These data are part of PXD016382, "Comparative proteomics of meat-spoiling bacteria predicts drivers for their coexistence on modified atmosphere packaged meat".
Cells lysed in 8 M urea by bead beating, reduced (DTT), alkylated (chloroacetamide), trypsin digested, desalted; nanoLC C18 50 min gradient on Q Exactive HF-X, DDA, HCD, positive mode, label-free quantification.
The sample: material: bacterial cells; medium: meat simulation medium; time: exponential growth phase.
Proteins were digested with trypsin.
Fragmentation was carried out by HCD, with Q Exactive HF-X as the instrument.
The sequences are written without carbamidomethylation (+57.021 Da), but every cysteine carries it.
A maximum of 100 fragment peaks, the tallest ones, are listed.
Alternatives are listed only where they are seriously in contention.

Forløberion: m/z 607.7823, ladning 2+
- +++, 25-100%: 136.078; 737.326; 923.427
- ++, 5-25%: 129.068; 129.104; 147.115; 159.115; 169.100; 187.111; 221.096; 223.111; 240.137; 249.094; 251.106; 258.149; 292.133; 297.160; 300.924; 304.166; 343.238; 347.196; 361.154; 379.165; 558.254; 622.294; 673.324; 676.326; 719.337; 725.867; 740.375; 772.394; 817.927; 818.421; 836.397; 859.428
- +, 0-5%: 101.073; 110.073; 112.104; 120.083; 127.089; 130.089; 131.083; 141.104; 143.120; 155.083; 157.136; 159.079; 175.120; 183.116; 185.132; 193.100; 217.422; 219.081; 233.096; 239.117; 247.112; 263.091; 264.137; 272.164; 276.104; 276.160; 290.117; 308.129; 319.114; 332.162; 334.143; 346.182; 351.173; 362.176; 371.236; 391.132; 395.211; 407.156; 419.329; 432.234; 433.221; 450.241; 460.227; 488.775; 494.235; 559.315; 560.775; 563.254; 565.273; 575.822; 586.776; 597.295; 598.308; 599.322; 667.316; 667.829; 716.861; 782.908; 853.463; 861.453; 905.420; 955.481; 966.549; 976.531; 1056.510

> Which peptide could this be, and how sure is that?
AGYSVDGAM(ox)AEK
Match confidence: 99%

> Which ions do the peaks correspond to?
a_2: 101.073
b_2: 129.068
y_1-H2O: 129.104
y_1-NH3: 130.089
imm(Y): 136.078
y_1: 147.115
internal SV-CO: 159.115
internal SV-H2O: 169.100
internal SV: 187.111
internal GY-CO: 193.100
internal AM(ox): 219.081
internal GY: 221.096
internal YS-CO: 223.111
internal YS-H2O: 233.096
internal YS: 251.106
y_2-H2O: 258.149
a_3: 264.137
internal GAM(ox): 276.104
y_2: 276.160
internal GYS-H2O: 290.117
b_3: 292.133
internal GYS: 308.129
y_3: 347.196
a_4: 351.173
b_4-H2O: 361.154
b_4: 379.165
internal DGAM(ox): 391.132
b_5-H2O: 460.227
y_4: 494.235
y_11-H2O²⁺: 563.254
y_5: 565.273
y_6: 622.294
y_7-CH4SO: 673.324
y_7: 737.326
y_8-CH4SO: 772.394
y_8: 836.397
y_9-CH4SO: 859.428
y_9-H2O: 905.420
y_9: 923.427

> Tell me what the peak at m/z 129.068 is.
The annotation at m/z 129.068 is b_2, which stands for the first 2 residues (AG), charge 1+.

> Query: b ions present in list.
b2, b3 and b4.

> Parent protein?
Alcohol dehydrogenase (adhP, A0A2X0PXZ1, Brochothrix thermosphacta), residues 111 to 122 (other genes whose proteins hold it: 1).

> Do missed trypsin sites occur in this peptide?
None were missed.